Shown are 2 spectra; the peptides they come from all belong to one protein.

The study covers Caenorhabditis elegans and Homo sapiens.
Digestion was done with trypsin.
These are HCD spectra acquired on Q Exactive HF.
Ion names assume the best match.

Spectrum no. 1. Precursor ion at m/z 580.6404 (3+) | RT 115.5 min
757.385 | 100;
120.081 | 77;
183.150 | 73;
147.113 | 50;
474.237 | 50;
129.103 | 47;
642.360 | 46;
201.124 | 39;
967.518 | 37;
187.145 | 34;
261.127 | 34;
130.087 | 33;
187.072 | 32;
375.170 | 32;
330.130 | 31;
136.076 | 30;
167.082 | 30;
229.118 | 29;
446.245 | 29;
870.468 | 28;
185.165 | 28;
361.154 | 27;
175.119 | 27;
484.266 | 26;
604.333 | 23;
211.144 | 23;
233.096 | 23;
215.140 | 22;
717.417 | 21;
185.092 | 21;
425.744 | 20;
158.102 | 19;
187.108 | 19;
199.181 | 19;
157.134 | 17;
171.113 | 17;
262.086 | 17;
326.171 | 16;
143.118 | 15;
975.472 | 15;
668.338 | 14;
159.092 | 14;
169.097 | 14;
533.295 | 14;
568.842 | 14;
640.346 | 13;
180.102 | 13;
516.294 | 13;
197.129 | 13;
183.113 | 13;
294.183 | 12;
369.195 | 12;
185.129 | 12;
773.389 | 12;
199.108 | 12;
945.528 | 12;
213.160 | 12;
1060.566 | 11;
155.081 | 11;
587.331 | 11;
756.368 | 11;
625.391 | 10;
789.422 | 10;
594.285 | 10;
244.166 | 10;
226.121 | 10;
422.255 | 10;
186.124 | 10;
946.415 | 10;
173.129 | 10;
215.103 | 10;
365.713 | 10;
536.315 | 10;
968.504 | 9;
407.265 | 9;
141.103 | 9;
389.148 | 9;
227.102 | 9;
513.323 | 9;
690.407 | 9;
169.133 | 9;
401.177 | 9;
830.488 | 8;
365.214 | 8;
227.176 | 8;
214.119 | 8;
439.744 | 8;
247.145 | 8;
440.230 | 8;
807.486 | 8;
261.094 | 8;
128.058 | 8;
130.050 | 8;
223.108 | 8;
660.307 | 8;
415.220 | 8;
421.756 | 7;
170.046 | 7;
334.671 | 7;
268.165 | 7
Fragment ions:
y2-H2O 185.129
b2-CH4SO 197.129
b2 261.127
internal GPI 268.165
internal PID 326.171
internal M[+15.9949]NV 361.154
b3 375.170
internal DER 401.177
internal ERGP 440.230
a4 446.245
b4 474.237
y9^2+ 484.266
b5 587.331
y6 642.360
internal PIDERG 668.338
b7-NH3 756.368
y7 757.385
b7 773.389
y8 870.468
y9 967.518
Potential peptides:
1. IM[+15.9949]NVIGEPIDERGPIA - 0.99

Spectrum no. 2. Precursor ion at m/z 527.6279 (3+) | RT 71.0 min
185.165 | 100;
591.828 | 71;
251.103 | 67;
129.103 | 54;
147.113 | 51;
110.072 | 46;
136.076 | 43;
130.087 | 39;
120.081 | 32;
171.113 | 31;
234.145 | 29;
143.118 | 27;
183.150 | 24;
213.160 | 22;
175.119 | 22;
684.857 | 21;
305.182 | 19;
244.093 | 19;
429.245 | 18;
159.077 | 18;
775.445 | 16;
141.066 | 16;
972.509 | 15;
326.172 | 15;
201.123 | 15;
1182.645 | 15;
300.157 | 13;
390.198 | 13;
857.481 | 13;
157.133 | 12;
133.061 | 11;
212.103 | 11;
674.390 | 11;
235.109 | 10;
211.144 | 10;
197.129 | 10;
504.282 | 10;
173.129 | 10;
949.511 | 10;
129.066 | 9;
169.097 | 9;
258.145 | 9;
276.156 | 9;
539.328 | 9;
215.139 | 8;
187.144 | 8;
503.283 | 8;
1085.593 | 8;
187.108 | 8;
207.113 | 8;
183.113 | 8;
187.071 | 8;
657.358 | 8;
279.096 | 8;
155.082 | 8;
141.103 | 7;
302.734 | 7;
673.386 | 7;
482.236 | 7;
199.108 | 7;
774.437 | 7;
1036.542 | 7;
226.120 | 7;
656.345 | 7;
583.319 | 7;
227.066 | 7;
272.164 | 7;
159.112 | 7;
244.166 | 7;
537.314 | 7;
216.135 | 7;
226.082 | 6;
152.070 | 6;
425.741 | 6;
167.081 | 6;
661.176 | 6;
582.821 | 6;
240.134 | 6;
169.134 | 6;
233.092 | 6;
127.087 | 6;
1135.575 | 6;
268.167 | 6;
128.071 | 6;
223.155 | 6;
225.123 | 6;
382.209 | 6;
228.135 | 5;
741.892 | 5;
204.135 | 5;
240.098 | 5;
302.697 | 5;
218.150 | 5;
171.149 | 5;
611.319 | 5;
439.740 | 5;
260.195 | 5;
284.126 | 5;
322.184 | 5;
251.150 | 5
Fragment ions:
y1-H2O 129.103
y1-NH3 130.087
y1 147.113
a2 185.165
y4-NH3^2+ 201.123
b2 213.160
y2-H2O 216.135
y2 234.145
internal GPI 268.167
internal GEP 284.126
internal IGE 300.157
y3 305.182
internal PID 326.172
y8^2+ 429.245
y11-H2O^2+ 582.821
y11-NH3^2+ 583.319
y11^2+ 591.828
y12^2+ 656.345
y13^2+ 684.857
y8 857.481
y9 972.509
y10 1085.593
y11 1182.645
Potential peptides:
1. VIGEPIDERGPIASK - 0.99

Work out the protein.
ATP synthase subunit beta, mitochondrial (atp-2, P46561, Caenorhabditis elegans).

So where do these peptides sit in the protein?
IMNVIGEPIDERGPIA (153-168), VIGEPIDERGPIASK (156-170).

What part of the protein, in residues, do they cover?
18 of the 538 residues, or 3%.